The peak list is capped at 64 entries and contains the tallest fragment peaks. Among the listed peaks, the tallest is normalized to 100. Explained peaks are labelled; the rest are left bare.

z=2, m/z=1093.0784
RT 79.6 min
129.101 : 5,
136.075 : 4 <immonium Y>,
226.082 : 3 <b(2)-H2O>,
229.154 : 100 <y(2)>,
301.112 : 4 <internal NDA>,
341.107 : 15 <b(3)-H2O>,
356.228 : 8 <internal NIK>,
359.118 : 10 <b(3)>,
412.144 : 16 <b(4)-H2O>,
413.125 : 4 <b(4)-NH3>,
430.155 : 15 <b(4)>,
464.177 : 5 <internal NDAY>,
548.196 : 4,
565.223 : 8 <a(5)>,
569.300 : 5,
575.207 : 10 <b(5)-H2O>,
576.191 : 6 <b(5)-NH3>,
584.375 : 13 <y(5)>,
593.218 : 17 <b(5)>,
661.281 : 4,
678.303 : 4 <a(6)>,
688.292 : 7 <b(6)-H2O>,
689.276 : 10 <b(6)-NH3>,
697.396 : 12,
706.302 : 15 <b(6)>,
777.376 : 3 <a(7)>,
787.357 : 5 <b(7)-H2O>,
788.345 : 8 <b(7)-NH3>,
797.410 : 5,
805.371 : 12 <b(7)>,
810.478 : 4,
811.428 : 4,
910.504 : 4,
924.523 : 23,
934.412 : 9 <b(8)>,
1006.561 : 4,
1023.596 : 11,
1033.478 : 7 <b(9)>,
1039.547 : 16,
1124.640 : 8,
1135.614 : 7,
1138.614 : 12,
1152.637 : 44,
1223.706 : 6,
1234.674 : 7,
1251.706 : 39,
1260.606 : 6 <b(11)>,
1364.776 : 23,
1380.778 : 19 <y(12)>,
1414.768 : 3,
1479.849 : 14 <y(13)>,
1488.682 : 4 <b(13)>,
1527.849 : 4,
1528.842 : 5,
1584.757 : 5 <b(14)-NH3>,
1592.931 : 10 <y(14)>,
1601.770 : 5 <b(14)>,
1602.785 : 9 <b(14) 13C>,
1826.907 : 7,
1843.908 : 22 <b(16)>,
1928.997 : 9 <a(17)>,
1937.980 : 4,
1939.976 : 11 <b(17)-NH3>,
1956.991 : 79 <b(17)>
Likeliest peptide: ENDAYLVEVNLNNIKNIPI
Certainty: 99%
PTMs: none; Chemical formula: C97H157N25O32; Intensity explained: 66%; Backbone bonds with an ion: 12 of 18; From protein: Tropomodulin 3 (TMOD3, A0AAA9RRS3); Organism: Bos taurus

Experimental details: The sample material stems from Bos taurus. Digestion: none; peptides measured without protease treatment.